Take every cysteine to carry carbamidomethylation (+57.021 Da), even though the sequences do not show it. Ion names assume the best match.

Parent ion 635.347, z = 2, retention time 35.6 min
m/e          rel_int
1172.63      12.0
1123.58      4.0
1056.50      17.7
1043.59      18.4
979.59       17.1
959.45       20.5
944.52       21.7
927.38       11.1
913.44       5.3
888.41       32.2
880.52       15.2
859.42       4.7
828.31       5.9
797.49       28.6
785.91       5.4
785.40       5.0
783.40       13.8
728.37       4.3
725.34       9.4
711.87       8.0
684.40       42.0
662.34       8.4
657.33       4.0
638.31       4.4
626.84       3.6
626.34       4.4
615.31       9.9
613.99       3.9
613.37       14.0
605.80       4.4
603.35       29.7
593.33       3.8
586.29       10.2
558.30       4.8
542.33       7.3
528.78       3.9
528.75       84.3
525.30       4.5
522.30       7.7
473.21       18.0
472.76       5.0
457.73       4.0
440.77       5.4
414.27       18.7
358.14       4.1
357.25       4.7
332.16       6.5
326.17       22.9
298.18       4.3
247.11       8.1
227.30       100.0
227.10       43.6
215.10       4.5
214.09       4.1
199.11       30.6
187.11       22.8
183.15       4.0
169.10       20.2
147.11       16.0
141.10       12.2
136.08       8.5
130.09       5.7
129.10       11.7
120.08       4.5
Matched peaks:
129.10	y1-H2O
130.09	y1-NH3
147.11	y1
199.11	a2
227.10	b2
298.18	a3
326.17	b3
357.25	y3
414.27	y4
440.77	y9-CH4SO++
472.76	y9++
473.21	b4
522.30	y10++
525.30	y5-NH3
542.33	y5
558.30	a5
586.29	b5
593.33	b6-CH4SO
603.35	parent-CH4SO++
613.37	y6
626.34	parent-H2O++
626.84	parent-NH3++
657.33	b6
684.40	y7
728.37	b7
797.49	y8
880.52	y9-CH4SO
913.44	b9
944.52	y9
979.59	y10-CH4SO
1043.59	y10
1123.58	b11
1172.63	y11
First choice: PEVM(+15.99)IAAQGPLK
Confidence in the match: 0.99
Alternative assignments: -
Mods: oxidation on M4 | Elemental formula: C56H96N14O17S | Monoisotopic mass: 1268.6799 Da | Explained intensity: 50% | Backbone bonds with an ion: 10 of 11 | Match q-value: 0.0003 | From protein: Receptor-type tyrosine-protein phosphatase C (PTPRC, P08575) | Protein's organism: Homo sapiens | Order not fixed by the main ion series: P10-L11

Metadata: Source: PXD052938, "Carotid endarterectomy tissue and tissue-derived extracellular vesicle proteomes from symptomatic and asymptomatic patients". Organism(s): Homo sapiens. Digestion enzyme: trypsin. Note that the data were acquired on Orbitrap Exploris 480 with HCD fragmentation.